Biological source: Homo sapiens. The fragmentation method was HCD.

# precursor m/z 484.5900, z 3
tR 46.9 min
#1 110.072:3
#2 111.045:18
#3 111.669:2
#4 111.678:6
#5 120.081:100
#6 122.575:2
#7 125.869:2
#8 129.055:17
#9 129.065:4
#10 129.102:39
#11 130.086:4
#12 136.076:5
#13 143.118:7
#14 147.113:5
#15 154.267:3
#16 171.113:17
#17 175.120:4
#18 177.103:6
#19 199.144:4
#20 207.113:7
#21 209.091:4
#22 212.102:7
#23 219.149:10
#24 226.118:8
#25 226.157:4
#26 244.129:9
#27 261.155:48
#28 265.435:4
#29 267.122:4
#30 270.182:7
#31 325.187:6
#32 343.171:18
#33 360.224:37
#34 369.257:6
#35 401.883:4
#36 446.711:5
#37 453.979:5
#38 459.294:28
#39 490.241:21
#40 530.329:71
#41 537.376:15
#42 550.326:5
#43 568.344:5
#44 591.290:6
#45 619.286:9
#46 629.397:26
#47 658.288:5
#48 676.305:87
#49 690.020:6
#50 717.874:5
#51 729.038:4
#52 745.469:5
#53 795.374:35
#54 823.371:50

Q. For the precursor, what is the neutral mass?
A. Evaluating 3 × (m/z − 1.00728) gives 1450.748 Da.

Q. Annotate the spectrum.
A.
147.113  y1
261.155  y2
360.224  y3
459.294  y4
530.329  y5
629.397  y6
343.171  b3
490.241  b4
619.286  b5
676.305  b6
823.371  b7
129.102  y1-18
130.086  y1-17
244.129  y2-17
658.288  b6-18
591.290  a5
795.374  a7
143.118  internal-VA-28
171.113  internal-VA
199.144  internal-VV
270.182  internal-VAV
120.081  imm(F)

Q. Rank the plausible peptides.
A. {"RGEFEGFVAVVNK": "fairly high, 90%"}

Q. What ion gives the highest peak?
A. It is imm(F) at m/z 120.081: the immonium ion of phenylalanine.